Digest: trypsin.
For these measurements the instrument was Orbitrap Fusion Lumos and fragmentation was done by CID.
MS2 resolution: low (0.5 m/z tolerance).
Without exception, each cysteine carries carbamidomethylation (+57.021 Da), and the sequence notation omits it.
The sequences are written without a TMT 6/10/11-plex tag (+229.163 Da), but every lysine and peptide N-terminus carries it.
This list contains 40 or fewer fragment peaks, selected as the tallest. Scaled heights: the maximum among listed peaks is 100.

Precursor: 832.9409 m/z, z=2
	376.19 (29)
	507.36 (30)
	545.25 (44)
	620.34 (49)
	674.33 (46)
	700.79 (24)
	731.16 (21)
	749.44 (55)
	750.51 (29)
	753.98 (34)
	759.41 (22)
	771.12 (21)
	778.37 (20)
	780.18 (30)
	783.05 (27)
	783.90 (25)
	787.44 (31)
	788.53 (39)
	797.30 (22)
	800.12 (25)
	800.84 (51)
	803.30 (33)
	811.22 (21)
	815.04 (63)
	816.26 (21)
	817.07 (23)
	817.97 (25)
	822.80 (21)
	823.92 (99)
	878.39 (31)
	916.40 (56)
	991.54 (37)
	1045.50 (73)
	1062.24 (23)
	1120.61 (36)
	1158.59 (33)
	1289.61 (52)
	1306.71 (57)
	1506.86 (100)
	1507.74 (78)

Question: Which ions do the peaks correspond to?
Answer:
y1 +K: 376.19
y2 +M: 507.36
y3 +L: 620.34
y4 +E: 749.44
y5 +E: 878.39
y6 +L: 991.54
y7 +E: 1120.61
y9 +GE: 1306.71
b3 +EGE: 545.25
b4 +E: 674.33
b5 +L: 787.44
b6 +E: 916.40
b7 +E: 1045.50
b8 +L: 1158.59
b9 +M: 1289.61
a5: 759.41
precursor-H2O++: 823.92
y4 isotope: 750.51

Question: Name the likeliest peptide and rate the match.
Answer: EGEELEELMK
Confidence: 0.99

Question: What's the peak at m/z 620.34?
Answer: m/z 620.34: y3, the last 3 residues (LMK), charge 1+.